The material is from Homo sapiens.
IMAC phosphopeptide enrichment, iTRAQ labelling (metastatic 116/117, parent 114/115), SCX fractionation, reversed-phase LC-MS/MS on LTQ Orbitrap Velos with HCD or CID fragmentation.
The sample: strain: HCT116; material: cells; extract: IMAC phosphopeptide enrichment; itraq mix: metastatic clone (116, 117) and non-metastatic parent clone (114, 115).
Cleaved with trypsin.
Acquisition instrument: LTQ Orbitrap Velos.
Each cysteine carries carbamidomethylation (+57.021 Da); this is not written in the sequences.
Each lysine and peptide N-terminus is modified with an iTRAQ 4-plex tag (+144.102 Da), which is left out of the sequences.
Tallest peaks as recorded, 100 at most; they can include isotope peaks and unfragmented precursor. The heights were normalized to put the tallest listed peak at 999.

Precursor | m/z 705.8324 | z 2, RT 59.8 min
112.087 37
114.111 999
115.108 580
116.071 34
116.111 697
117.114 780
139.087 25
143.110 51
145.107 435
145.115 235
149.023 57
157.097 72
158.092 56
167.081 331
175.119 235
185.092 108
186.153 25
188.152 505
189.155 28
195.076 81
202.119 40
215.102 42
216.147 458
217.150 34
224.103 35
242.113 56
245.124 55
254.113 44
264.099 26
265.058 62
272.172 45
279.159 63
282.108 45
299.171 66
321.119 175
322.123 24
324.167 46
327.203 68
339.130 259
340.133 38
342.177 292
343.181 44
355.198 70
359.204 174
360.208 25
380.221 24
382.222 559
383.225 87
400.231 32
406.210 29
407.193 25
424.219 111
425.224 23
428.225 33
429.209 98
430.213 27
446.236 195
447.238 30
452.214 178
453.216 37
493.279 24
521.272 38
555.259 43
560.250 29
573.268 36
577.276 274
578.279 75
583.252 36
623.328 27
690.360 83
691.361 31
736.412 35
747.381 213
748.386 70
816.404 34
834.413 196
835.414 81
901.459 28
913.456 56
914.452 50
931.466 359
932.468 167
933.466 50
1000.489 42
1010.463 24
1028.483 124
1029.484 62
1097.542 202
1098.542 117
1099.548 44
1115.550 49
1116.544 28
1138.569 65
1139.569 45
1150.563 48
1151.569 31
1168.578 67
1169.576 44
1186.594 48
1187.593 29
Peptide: APS[+79.9663]PSGLMSPSR (confident)
Modified residues: phosphorylation on S3
Formula: C53[13C]3H96N16[15N]O21PS
Calculated mass: 1409.6496 Da
Precursor mass error: +0.5 ppm
Explained intensity: 76%
Bonds covered: 8 of 11
Protein: Calmodulin-regulated spectrin-associated protein 3 (CAMSAP3, Q9P1Y5)
Protein positions: 1072-1083
Order taken from the database: P2-S3, P4-S5, P10-S11
Matched peaks:
ion	m/z
y1	175.119
y3	359.204
y4	446.236
y5	577.276
y6	690.360
y7	747.381
y9	931.466
b1	216.147
y1-NH3	158.092
y2-NH3	245.124
y3-NH3	342.177
y4-H2O	428.225
y4-NH3	429.209
y5-NH3	560.250
y9-H2O	913.456
y10-H3PO4	1000.489
y11-H3PO4	1097.542
b3-H3PO4	382.222
b6-H3PO4	623.328
b7-H3PO4	736.412
b11-H3PO4	1138.569
a1	188.152
PS-CO internal	157.097
PS-H2O internal	167.081
PS internal	185.092
PSG-H2O internal	224.103
PSG internal	242.113
PS[+79.9663] internal	265.058
PSGL internal	355.198
PSGLMS internal	573.268
R-NH3 immonium	112.087
whole tag	145.107
reporter ion	114.111
reporter ion	115.108
reporter ion	116.111
reporter ion	117.114
a1 M+1	189.155
b1 M+1	217.150
y3-NH3 M+1	343.181
y3 M+1	360.208
b3-H3PO4 M+1	383.225
y4-NH3 M+1	430.213
y4 M+1	447.238
y5 M+1	578.279
y6 M+1	691.361
y7 M+1	748.386
y9-H2O M+1	914.452
y9 M+1	932.468
y9 M+2	933.466
y11-H3PO4 M+1	1098.542
y11-H3PO4 M+2	1099.548
b11-H3PO4 M+1	1139.569